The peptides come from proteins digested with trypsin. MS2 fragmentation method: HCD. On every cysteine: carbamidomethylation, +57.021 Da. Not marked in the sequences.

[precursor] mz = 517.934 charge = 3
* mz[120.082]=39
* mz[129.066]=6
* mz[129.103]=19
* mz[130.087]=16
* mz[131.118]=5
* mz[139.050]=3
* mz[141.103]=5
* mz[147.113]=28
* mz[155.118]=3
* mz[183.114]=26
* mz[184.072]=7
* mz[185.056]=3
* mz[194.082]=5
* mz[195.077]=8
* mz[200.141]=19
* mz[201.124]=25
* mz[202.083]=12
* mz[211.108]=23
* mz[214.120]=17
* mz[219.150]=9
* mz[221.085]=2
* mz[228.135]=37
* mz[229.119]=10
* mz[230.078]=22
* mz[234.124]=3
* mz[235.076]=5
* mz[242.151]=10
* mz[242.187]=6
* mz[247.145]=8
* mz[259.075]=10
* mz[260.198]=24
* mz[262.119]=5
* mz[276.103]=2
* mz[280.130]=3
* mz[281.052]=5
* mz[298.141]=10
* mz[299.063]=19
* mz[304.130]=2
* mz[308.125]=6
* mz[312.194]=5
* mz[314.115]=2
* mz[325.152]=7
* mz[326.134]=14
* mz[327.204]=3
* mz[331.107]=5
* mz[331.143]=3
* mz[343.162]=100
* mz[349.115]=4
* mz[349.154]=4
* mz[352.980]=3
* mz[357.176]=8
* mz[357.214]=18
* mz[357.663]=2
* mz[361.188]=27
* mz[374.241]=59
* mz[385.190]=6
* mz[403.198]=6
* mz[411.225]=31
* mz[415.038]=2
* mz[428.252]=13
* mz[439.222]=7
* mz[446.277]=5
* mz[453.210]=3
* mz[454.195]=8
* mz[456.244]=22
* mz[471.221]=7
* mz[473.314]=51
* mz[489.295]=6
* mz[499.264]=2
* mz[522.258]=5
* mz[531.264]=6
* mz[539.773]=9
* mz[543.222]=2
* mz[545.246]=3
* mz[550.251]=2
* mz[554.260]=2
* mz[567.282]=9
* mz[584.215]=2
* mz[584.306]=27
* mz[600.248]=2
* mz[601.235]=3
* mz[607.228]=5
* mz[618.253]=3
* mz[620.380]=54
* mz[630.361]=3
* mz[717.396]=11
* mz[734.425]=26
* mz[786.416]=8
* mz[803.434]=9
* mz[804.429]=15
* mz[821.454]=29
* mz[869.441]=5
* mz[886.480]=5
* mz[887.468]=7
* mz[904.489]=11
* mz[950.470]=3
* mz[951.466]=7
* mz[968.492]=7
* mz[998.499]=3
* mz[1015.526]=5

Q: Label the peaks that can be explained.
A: F immonium = 120.08, y1-H2O = 129.10, y1-NH3 = 130.09, y1 = 147.11, int. SN-H2O = 184.07, a2 = 200.14, int. DL-CO = 201.12, int. SN = 202.08, b2-NH3 = 211.11, int. VN = 214.12, int. FV-CO = 219.15, b2 = 228.14, int. DL = 229.12, int. ND = 230.08, int. NF-CO = 234.12, int. M[+15.9949]S = 235.08, int. LQ = 242.15, y2-H2O = 242.19, int. FV = 247.15, y2 = 260.20, int. NF = 262.12, int. QM[+15.9949] = 276.10, b3-H2O = 325.15, b3-NH3 = 326.13, int. VNL = 327.20, int. SNF-H2O = 331.14, b3 = 343.16, int. SNF = 349.15, int. DLQ = 357.18, y3-NH3 = 357.21, int. NFV = 361.19, y3 = 374.24, a4 = 428.25, b4-NH3 = 439.22, b4 = 456.24, int. NDLQ = 471.22, y4 = 473.31, y9-H2O++ = 539.77, b5-NH3 = 567.28, b5 = 584.31, y5 = 620.38, y6-NH3 = 717.40, y6 = 734.43, y7-NH3 = 804.43, y7 = 821.45, y8-CH4SO = 904.49, y8-NH3 = 951.47, y8 = 968.49

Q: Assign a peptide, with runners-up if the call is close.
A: LNDLQM[+15.9949]SNFVNLK
Confidence: very high, 99%

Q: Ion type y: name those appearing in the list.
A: y1, y2, y3, y4, y5, y6, y7 and y8.

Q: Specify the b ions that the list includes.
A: b2, b3, b4 and b5.

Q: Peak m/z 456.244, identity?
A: Assignment for m/z 456.244: b4, i.e. the first 4 residues (LNDL), charge 1+.